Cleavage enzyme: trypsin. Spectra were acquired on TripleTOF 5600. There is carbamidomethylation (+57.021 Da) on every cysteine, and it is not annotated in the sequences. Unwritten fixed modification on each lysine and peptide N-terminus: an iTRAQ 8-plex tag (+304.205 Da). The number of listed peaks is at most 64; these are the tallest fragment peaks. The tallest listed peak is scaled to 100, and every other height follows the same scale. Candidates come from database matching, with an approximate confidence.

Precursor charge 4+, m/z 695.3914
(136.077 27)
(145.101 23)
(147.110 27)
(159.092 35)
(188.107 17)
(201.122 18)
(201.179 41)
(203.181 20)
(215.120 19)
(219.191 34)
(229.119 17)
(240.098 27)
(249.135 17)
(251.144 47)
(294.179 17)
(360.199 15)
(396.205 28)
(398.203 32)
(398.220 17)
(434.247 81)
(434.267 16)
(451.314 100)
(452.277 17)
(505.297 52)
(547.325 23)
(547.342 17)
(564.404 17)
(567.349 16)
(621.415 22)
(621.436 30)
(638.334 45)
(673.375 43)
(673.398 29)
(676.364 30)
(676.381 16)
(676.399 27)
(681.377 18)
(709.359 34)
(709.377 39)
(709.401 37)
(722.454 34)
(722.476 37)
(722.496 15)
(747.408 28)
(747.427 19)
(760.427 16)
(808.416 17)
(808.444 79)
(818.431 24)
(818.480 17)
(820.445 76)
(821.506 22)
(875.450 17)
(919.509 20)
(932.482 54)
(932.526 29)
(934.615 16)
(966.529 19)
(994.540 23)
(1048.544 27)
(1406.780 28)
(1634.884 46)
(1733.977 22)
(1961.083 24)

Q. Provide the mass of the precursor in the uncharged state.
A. Mass (neutral) 2777.536 Da, computed as (m/z − 1.00728) × 4.

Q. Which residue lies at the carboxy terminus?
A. Residue: arginine (R).

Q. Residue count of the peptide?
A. It contains 21 residues.

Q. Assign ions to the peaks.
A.
b1: 434.247
b7: 932.482
y12: 1634.884
y10: 1406.780
y16: 1961.083
y13: 1733.977
b4: 747.427
b2: 547.342
y7++: 567.349
b3: 676.381
y11++: 760.427
y3: 360.199

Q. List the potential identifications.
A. ELEAAGGLVDLSADLDKLQGR
Conf.: 0.99
Another precursor seems to contribute: EAPAFVEQATEQQILVTGIK/4 at m/z 695.89, with y1 451.314, b4 673.375, b5 820.445, b6 919.509, y6 934.615